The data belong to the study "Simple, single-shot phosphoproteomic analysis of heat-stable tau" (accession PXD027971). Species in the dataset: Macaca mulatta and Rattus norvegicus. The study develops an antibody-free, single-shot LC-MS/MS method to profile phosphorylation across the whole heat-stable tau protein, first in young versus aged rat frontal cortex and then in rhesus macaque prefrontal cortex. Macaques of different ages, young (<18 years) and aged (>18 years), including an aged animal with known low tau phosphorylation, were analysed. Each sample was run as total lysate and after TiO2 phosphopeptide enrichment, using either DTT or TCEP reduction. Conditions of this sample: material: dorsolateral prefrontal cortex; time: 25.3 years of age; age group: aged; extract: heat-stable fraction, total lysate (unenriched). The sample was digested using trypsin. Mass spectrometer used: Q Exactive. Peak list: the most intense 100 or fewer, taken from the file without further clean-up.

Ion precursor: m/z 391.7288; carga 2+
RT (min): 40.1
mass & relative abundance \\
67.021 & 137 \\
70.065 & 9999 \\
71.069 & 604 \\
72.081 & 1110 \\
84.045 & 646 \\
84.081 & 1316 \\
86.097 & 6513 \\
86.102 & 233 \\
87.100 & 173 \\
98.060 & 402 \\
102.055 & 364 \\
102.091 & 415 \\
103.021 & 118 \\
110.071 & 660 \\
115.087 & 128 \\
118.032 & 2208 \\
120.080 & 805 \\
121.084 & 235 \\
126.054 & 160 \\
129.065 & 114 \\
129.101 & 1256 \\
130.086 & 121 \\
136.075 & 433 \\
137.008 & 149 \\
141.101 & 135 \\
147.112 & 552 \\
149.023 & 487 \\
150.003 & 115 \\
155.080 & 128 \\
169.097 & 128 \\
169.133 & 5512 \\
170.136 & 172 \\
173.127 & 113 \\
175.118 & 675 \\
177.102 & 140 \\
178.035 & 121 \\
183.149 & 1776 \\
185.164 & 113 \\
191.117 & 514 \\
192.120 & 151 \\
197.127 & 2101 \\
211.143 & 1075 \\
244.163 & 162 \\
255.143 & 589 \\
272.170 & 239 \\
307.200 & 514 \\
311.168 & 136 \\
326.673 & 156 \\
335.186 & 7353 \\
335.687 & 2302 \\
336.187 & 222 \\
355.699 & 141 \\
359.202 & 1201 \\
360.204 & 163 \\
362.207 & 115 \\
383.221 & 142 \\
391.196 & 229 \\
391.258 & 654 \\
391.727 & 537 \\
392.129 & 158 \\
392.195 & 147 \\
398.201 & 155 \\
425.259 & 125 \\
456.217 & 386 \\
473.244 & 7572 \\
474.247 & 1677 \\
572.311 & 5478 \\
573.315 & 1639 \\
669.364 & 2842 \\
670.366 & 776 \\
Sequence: LPVNSPR [0.99]
Modifications: none
Formula: C34H59N11O10
Calculated monoisotopic mass: 781.4446 Da
Share of listed intensity explained: 81%
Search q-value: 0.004
Measured neutral mass: 781.443 Da
Labelled peaks: 70.065 is imm P, 473.244 is y4+, 335.186 is y6++, 86.097 is imm L/I, 169.133 is int(PV-CO), 572.311 is y5+, 669.364 is y6+, 335.687 is y6++ isotope, 197.127 is int(PV), 183.149 is a2+, 474.247 is y4+ isotope, 573.315 is y5+ isotope, 359.202 is y3+, 72.081 is imm V, 211.143 is b2+, 670.366 is y6+ isotope, 175.118 is y1+, 71.069 is imm P isotope, 255.143 is y2-NH3+, 391.727 is p++, 456.217 is y4-NH3+, 272.170 is y2+, 336.187 is y6++ 2nd isotope, 87.100 is imm L/I isotope, 170.136 is int(PV-CO) isotope, 360.204 is y3+ isotope, 326.673 is y6-NH3++, 398.201 is int(PVNS), 311.168 is int(PVN)